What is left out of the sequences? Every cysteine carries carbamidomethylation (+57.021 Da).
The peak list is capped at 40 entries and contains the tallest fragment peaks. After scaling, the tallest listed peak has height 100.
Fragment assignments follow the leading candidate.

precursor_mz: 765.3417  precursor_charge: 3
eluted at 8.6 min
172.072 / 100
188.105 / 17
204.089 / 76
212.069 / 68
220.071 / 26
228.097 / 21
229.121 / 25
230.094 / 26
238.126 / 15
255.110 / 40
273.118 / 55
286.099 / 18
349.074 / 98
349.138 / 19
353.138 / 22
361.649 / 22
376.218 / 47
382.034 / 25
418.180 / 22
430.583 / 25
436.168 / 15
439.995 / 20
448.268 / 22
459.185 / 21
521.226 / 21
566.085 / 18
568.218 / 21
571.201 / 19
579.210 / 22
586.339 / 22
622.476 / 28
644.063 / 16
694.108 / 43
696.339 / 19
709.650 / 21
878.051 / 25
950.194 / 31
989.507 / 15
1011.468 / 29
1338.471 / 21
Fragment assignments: 376.218 (y3 +TQK); 1011.468 (y17++); 172.072 (b2 +GN); 273.118 (b3 +T); 255.110 (b3-H2O); 418.180 (b4-H2O)
Call: GNTYTCSVSHEALHSHHTQK (prob. 60%); anything else (prob. 40%)

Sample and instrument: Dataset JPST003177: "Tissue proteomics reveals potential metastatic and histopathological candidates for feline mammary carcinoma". Proteins were subjected to digestion with trypsin.